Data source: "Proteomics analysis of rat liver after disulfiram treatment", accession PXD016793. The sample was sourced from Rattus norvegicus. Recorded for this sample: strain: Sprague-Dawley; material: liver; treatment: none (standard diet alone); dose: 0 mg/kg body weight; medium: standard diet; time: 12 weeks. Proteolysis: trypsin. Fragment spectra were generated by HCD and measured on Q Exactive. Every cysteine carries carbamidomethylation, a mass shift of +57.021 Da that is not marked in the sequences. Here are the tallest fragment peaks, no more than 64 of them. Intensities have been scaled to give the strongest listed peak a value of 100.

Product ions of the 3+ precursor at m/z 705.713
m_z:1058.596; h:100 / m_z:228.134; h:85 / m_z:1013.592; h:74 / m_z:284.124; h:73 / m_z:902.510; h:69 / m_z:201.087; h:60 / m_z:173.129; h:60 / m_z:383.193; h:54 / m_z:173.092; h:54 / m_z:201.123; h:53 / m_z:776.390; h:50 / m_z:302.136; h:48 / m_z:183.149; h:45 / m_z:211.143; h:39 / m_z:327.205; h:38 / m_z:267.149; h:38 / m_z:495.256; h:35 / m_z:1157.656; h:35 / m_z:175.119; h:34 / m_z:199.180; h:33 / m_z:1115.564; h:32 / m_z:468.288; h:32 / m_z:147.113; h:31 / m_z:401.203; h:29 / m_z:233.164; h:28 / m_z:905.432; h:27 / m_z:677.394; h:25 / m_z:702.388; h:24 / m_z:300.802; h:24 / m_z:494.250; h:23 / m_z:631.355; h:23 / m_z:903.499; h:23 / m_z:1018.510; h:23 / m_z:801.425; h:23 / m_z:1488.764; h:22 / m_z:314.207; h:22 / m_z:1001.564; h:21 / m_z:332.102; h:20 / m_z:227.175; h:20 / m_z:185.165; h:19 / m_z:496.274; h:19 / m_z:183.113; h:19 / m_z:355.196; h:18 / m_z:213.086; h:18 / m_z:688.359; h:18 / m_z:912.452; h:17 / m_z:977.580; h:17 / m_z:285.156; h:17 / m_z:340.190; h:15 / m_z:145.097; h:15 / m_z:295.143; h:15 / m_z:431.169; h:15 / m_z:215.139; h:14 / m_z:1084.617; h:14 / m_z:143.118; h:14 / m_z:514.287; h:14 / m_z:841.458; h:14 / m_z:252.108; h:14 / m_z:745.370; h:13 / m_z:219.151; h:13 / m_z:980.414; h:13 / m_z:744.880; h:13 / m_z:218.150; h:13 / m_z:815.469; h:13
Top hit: AETVIIGGGCVGVSLAYHLAK [confident]
Mods: only the fixed ones
Formula: C94H155N25O28S
Calculated mass: 2114.1194 Da
Bond coverage: 15 of 20
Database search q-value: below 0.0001
Source protein: Dimethylglycine dehydrogenase, mitochondrial (Dmgdh, Q63342)
Residues: 43-63
Taxon: Rattus norvegicus
Neutral mass: 2114.117 Da
Order not shown by the fragments: A1-E2, G7-C10, H18-L19
What each peak is:
  147.11 y1
  173.09 a2
  199.18 internal-II-CO
  201.09 b2
  201.12 y2-NH3
  218.15 y2
  227.18 internal-II
  228.13 internal-IGG
  284.12 b3-H2O
  285.16 internal-IGGG
  302.14 b3
  314.21 y3-NH3
  332.10 internal-GGGC
  383.19 b4-H2O
  401.20 b4
  468.29 y4
  496.27 b5-H2O
  514.29 b5
  631.36 y5
  702.39 y6
  744.88 y15 2+
  801.43 y16 2+
  815.47 y7
  902.51 y8
  1001.56 y9
  1058.60 y10
  1157.66 y11
  1488.76 y15